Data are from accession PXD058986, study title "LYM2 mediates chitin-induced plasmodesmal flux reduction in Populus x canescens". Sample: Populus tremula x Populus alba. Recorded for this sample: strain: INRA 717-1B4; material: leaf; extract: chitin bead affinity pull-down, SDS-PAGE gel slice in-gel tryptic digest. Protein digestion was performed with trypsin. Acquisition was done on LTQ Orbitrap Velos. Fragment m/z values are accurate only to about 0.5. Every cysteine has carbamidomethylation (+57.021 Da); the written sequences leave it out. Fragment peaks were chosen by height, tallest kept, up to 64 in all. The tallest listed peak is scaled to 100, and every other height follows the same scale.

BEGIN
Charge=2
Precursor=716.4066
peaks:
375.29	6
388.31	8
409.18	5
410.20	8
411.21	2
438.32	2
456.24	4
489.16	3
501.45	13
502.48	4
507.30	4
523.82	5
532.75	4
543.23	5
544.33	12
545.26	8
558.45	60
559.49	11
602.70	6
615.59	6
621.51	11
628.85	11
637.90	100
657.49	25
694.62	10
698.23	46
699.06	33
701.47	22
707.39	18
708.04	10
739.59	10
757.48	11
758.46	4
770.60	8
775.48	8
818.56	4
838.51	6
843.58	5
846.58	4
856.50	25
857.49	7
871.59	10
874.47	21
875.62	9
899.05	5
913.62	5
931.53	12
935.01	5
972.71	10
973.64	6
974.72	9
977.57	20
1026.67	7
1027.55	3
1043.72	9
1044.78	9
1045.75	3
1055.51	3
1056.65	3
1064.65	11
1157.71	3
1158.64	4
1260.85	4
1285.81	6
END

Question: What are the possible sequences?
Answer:
- ATSEATTLVGLLQK, firm

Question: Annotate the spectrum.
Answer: 388.31 [y3 +LQK] | 501.45 [y4 +L] | 558.45 [y5 +G] | 657.49 [y6 +V] | 770.60 [y7 +L] | 871.59 [y8 +T] | 972.71 [y9 +T] | 1043.72 [y10 +A] | 775.48 [b8] | 874.47 [b9 +V] | 931.53 [b10 +G] | 1157.71 [b12 +LL] | 1285.81 [b13 +Q] | 621.51 [y12-H2O^2] | 543.23 [b6-H2O] | 544.33 [b6-NH3] | 757.48 [b8-H2O] | 856.50 [b9-H2O] | 913.62 [b10-H2O] | 846.58 [a9] | 707.39 [precursor-H2O^2] | 502.48 [y4 iso1] | 559.49 [y5 iso1] | 758.46 [b8-H2O iso1] | 857.49 [b9-H2O iso1] | 875.62 [b9 iso1] | 973.64 [y9 iso1]

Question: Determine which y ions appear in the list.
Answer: y3, y4, y5, y6, y7, y8, y9 and y10.

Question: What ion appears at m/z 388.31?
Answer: The peak at m/z 388.31 is y3: the last 3 residues (LQK), charge 1+.

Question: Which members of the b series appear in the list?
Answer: b8, b9, b10, b12 and b13.